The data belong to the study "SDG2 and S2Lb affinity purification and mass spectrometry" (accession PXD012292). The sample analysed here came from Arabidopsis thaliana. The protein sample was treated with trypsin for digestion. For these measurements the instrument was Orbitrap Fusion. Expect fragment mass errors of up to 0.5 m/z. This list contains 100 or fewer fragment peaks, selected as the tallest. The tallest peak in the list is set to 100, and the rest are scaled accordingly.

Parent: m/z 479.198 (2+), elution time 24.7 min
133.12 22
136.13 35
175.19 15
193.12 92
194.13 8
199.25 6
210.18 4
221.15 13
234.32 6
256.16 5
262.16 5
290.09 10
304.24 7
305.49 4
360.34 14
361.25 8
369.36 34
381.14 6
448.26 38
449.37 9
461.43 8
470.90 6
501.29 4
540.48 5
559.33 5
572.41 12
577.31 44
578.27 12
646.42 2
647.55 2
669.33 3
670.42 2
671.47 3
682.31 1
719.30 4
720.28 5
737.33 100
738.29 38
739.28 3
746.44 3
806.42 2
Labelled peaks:
ion	m/z
y1 +R	175.19
y2 +W	361.25
y3 +S	448.26
y4 +E	577.31
y5 +C[Carbamidomethyl]	737.33
y5 2+	369.36
b2 +GY	221.15
b3 +C[Carbamidomethyl]	381.14
y4-H2O	559.33
y5-H2O	719.30
y5-NH3	720.28
y5-H2O 2+	360.34
a2	193.12
Imm-Y	136.13
y3 iso1	449.37
y4 iso1	578.27
y5 iso1	738.29
Best hit: GYC[Carbamidomethyl]ESWR [0.99]
Theoretical neutral mass: 956.3811 Da; Intensity explained: 78%; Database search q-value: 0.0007; Precursor neutral mass: 956.381 Da